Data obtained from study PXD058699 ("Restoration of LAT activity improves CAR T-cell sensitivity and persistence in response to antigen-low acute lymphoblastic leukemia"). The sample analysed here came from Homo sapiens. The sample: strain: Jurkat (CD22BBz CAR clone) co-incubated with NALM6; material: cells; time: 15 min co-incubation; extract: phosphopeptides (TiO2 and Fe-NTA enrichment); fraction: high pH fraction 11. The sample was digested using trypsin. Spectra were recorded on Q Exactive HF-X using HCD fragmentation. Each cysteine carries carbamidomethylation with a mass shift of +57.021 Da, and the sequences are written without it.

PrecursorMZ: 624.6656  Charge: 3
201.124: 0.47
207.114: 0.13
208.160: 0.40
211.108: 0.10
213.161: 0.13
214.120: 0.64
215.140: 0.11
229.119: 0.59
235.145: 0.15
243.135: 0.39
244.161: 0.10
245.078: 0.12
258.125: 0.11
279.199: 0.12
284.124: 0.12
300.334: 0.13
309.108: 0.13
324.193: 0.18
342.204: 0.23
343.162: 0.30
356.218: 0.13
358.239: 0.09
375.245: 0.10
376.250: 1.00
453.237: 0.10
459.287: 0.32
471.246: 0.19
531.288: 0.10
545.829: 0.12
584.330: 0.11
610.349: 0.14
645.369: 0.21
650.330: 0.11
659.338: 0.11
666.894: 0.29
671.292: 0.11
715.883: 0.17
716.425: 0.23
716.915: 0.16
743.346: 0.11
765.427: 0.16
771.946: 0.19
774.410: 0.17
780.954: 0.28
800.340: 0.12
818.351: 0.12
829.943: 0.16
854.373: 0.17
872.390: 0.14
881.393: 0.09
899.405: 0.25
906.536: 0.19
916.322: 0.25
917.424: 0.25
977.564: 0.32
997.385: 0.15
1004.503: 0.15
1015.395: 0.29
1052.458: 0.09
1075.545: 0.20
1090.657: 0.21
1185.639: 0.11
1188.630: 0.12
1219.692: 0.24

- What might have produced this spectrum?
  {"NVEVIELAK[Label:2H(4)]EWT[Phospho]PAGK[Label:2H(4)]": 0.99}

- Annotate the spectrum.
  y4 376.250
b2 214.120
internal-VE 229.119
internal-VE-CO 201.124
y2 208.160
internal-IE 243.135
y9-H3PO4 977.564
y5-H3PO4 459.287
b3 343.162
y12-H3PO4++ 666.894
y14-H3PO4++ 780.954
y11-H3PO4 1219.692
internal-EVI 342.204
y13-H3PO4++ 716.425
y10-H3PO4 1090.657
y6-H3PO4 645.369
y9 1075.545
y8-H3PO4 906.536
internal-EVIE 471.246
internal-EVI-H2O 324.193
y12++ 715.883
y7-H2O 854.373
y7-H3PO4 774.410
y14++ 829.943
y8 1004.503
y11-H3PO4++ 610.349
y7 872.390
internal-VI 213.161
internal-IEL 356.218
y10 1188.630
y3 279.199
y10-H3PO4++ 545.829
y6 743.346
internal-IE-CO 215.140
y11-H2O++ 650.330
y11++ 659.338
internal-VE-H2O 211.108
y4-H2O 358.239